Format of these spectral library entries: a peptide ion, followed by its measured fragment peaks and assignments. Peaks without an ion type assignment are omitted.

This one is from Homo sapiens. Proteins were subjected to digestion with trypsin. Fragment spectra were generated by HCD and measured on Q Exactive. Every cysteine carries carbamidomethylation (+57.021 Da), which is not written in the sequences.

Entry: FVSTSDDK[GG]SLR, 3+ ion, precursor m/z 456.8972
mz 120.081 abund 1.00 immonium F
mz 161.092 abund 0.19 internal-ST-CO
mz 171.077 abund 0.09 internal-ST-H2O
mz 175.119 abund 0.16 y1
mz 189.087 abund 0.15 internal-ST
mz 219.150 abund 0.55 a2
mz 247.145 abund 0.09 b2
mz 288.204 abund 0.05 y2
mz 375.236 abund 0.15 y3
mz 458.730 abund 0.03 y7-H2O(2+)
mz 467.735 abund 0.05 y7(2+)
mz 518.258 abund 0.03 y8(2+)
mz 617.375 abund 0.07 y4
mz 732.403 abund 0.09 y5
mz 847.430 abund 0.09 y6
mz 934.462 abund 0.17 y7
Est. probability: 99%

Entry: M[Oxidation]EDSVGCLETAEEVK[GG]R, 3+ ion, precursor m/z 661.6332
mz 102.056 abund 0.53 immonium E
mz 133.044 abund 0.44 immonium C(cam)
mz 175.119 abund 0.83 y1
mz 213.088 abund 0.29 b2-CH4SO
mz 277.086 abund 0.40 b2
mz 392.113 abund 0.29 b3
mz 417.258 abund 0.39 y2
mz 516.327 abund 0.59 y3
mz 645.370 abund 0.78 y4
mz 774.413 abund 1.00 y5
mz 795.267 abund 0.28 b7
mz 845.450 abund 0.81 y6
mz 946.498 abund 0.97 y7
mz 1075.544 abund 0.36 y8
Est. probability: 99%